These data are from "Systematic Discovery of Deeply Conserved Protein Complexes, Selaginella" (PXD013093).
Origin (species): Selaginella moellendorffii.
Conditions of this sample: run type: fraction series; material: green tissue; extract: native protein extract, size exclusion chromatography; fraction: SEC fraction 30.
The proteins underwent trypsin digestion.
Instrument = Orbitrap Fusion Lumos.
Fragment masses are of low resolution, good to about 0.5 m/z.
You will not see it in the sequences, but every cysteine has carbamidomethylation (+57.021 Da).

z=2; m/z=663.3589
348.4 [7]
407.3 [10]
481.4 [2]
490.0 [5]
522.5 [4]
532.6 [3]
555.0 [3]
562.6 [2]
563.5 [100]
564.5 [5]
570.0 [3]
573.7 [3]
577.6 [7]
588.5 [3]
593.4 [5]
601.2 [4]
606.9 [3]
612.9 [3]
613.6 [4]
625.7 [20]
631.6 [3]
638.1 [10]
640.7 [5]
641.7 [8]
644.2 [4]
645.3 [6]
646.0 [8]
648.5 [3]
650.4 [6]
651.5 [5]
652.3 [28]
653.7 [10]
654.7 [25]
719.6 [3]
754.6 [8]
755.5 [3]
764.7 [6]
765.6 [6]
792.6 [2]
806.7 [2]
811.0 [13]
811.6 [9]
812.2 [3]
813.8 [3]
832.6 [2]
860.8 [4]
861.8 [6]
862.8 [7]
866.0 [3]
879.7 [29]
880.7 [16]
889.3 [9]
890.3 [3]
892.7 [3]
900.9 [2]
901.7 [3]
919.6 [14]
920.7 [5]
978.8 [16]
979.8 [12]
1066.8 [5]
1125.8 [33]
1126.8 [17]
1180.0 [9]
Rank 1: TVFVDNKDFLK
How sure: near certain
Modified residues: none
Molecular formula: C62H96N14O18
Calculated monoisotopic mass: 1324.7027 Da
Mass error: +0.4 ppm
Intensity explained: 54%
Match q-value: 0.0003
Precursor neutral mass: 1324.703 Da
Stretches of unproven order: T1-V2, N6-K7, L10-K11
Ions assigned: 407.3 (y3) | 522.5 (y4) | 764.7 (y6) | 879.7 (y7) | 978.8 (y8) | 490.0 (y8(2+)) | 1125.8 (y9) | 563.5 (y9(2+)) | 348.4 (b3) | 919.6 (b8) | 1066.8 (b9) | 901.7 (b8-18) | 648.5 (a6) | 654.7 (precursor-18(2+)) | 880.7 (y7+i) | 920.7 (b8+i) | 979.8 (y8+i) | 1126.8 (y9+i)